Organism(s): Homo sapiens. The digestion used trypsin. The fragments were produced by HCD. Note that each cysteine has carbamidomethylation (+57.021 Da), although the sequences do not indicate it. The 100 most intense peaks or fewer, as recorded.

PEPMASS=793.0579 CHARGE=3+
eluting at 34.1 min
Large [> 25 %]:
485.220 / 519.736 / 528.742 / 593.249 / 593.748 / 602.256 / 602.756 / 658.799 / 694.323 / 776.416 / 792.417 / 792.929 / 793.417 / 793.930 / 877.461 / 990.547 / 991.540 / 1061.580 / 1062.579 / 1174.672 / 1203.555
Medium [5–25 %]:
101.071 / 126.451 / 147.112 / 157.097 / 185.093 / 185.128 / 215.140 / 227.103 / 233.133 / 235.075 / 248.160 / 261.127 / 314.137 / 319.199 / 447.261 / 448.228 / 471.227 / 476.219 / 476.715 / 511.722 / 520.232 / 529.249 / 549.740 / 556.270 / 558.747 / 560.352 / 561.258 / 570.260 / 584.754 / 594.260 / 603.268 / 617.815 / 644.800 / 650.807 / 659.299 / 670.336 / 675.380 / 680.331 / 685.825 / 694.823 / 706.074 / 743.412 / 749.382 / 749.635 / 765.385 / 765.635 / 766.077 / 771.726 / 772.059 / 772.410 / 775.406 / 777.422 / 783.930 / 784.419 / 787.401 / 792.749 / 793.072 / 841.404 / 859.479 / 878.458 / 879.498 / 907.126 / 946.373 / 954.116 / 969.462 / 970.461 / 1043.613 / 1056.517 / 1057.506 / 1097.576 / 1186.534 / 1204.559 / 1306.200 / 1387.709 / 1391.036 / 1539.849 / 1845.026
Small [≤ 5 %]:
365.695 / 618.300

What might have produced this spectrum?
  SPEERAGNQSM(+15.99)IALTTDLQATK: 99%

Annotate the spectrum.
101.071 -> imm Q, 147.112 -> y1, 157.097 -> a2, 185.093 -> b2, 185.128 -> int(IA), 215.140 -> int(LT), 227.103 -> int(PE), 233.133 -> int(M(+15.99)I-28), 235.075 -> int(SM(+15.99)), 248.160 -> y2, 261.127 -> int(M(+15.99)I), 314.137 -> b3, 319.199 -> y3, 447.261 -> y4, 476.219 -> b9-18^2, 476.715 -> b9-17^2, 485.220 -> b9^2, 519.736 -> b10-18^2, 528.742 -> b10^2, 560.352 -> y5, 593.249 -> b11-18^2, 593.748 -> b11-18^2+i, 602.256 -> b11^2, 602.756 -> b11^2+i, 658.799 -> b12^2, 659.299 -> b12^2+i, 675.380 -> y6, 694.323 -> b13^2, 694.823 -> b13^2+i, 771.726 -> prec-64^3, 772.059 -> prec-64^3+i, 776.416 -> y7, 777.422 -> y7+i, 787.401 -> prec-17^3, 877.461 -> y8, 878.458 -> y8+i, 990.547 -> y9, 1056.517 -> b20-18^2, 1061.580 -> y10, 1062.579 -> y10+i, 1174.672 -> y11

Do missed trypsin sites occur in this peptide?
It contains 1, located after R5.